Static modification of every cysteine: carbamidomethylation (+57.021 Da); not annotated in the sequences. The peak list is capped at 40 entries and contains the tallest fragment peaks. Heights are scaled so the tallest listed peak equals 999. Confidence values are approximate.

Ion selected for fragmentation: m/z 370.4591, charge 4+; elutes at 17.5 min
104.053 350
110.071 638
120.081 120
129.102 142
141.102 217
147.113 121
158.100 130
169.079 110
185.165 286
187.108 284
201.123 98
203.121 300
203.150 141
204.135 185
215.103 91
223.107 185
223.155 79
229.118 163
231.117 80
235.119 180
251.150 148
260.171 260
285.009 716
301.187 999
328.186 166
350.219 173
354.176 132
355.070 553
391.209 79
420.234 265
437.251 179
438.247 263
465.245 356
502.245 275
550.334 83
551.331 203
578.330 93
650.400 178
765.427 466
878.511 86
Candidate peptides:
#1 K(+114.04)QMVIDVLHPGK 99%
Modifications: a diglycine remnant of ubiquitin on K1
Theoretical neutral mass: 1477.8075 Da
Precursor error: -0.2 ppm
Explained intensity: 67%
Cleavages seen: 9 of 11
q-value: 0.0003
Peaks accounted for: 104.053 is M immonium; 110.071 is H immonium; 129.102 is y1-H2O; 147.113 is y1; 187.108 is y2-NH3; 201.123 is ID-CO internal; 203.121 is MV-CO internal; 204.135 is y2; 215.103 is DV internal; 223.155 is LH-CO internal; 229.118 is ID internal; 231.117 is MV internal; 235.119 is HP internal; 251.150 is LH internal; 301.187 is y3; 328.186 is VID internal; 350.219 is VLH internal; 354.176 is b2-NH3; 420.234 is y4-H2O; 438.247 is y4; 465.245 is DVLH internal; 502.245 is b3; 551.331 is y5; 650.400 is y6; 765.427 is y7; 878.511 is y8

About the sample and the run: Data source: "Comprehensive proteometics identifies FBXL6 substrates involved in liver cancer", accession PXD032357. The sample analysed here came from Mus musculus. The sample: material: liver tissue; health: hepatocellular carcinoma. Digestion of the proteins employed trypsin. Instrument: Orbitrap Fusion, HCD.